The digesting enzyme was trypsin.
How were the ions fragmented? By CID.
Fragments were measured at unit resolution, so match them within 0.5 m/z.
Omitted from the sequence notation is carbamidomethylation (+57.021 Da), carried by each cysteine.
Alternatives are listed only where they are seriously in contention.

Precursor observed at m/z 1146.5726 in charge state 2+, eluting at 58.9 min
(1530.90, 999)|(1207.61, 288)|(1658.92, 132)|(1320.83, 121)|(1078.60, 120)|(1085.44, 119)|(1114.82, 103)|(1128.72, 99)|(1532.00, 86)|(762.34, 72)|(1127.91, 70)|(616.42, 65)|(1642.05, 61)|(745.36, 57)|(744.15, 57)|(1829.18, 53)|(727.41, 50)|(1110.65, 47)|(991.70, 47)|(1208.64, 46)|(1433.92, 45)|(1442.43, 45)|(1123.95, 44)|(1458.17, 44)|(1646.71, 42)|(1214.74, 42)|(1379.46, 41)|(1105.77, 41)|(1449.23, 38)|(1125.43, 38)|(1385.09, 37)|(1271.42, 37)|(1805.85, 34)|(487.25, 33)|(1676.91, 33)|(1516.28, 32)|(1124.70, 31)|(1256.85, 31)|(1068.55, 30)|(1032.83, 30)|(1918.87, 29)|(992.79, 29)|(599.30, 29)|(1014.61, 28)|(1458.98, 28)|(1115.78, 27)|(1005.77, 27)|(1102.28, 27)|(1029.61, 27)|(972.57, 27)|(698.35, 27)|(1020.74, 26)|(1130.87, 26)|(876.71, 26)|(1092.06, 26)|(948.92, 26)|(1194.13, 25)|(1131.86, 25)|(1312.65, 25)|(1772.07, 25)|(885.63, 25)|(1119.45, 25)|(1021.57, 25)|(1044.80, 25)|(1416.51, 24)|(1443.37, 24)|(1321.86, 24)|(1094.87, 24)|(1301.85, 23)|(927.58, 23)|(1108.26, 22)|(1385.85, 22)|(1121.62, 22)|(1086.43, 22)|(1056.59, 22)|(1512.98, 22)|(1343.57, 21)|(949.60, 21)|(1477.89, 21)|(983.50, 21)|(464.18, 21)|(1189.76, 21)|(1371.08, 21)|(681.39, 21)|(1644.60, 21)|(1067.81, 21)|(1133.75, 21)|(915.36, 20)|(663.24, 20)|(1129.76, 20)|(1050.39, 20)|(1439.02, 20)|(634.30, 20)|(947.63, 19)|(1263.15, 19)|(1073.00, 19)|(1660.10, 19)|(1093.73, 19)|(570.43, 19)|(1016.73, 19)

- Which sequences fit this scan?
  M(ox)SNDGLQPLIESDFIEIVQK 0.99

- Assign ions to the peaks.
  1530.90 is y_13, 1207.61 is y_10, 1658.92 is y_14, 1320.83 is y_11, 1078.60 is y_9, 1085.44 is b_10, 1532.00 is y_13 M+1, 762.34 is b_7, 745.36 is b_7-NH3, 1829.18 is y_16, 991.70 is y_8, 1208.64 is y_10 M+1, 1433.92 is y_12, 1214.74 is b_11, 1805.85 is b_16, 487.25 is y_4, 1676.91 is b_15, 1068.55 is b_10-NH3, 1918.87 is b_17, 992.79 is y_8 M+1, 876.71 is y_7, 1772.07 is y_15, 1321.86 is y_11 M+1, 1301.85 is b_12, 1086.43 is b_10 M+1, 1512.98 is y_13-H2O, 464.18 is b_4, 1189.76 is y_10-H2O, 634.30 is b_6, 1660.10 is y_14 M+1

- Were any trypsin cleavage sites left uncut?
  The peptide contains none.

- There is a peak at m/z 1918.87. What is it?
  Ion b_17 is the peak at m/z 1918.87: the first 17 residues (MSNDGLQPLIESDFIEI), charge 1+.